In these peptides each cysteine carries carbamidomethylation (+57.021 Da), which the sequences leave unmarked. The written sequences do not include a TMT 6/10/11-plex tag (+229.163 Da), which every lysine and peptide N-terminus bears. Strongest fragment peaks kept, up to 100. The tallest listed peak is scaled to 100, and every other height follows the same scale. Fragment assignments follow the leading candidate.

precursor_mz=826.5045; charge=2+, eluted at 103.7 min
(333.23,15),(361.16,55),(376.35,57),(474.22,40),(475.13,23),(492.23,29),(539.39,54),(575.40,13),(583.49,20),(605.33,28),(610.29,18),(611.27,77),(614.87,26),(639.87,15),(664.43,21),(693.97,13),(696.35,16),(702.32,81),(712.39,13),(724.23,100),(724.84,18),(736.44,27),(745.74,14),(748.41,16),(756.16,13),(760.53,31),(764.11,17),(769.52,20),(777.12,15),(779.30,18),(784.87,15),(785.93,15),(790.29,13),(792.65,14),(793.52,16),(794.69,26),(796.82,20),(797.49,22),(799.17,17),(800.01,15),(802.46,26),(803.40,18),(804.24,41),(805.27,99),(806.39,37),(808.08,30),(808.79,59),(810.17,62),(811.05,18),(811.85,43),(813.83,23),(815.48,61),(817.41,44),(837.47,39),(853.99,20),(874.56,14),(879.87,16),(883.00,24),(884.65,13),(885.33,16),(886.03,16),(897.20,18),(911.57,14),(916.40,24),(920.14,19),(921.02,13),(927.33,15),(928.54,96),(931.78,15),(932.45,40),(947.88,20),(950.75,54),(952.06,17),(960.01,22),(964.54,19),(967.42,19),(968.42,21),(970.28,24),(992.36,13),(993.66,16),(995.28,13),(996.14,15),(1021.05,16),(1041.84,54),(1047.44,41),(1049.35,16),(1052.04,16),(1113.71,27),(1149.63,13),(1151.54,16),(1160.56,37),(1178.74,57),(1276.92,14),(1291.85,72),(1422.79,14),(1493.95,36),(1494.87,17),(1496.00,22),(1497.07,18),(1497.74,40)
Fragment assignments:
- y1, 376.35
- y2, 539.39
- y3, 702.32
- y4, 815.48
- y5, 928.54
- y6, 1041.84
- y7, 1178.74
- y8, 1291.85
- b1, 361.16
- b2, 474.22
- b3, 611.27
- b4, 724.23
- b5, 837.47
- b6, 950.75
- b7, 1113.71
- b8, 1276.92
- y5-NH3, 911.57
- a1, 333.23
- a3, 583.49
- prec-H2O^2, 817.41
Best match: MIHILLYYK
ID confidence: 0.99
Mods: only the fixed ones | Precursor error: +0.5 ppm | Explained intensity: 36% | Bond coverage: 8 of 8

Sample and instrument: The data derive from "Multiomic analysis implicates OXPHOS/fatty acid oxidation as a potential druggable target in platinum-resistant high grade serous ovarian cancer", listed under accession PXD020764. This sample is of Homo sapiens origin. Protein digestion was performed with trypsin. Instrument used: Orbitrap Fusion. Fragmentation used: CID. Low-resolution MS/MS; allow 0.5 m/z on fragment masses.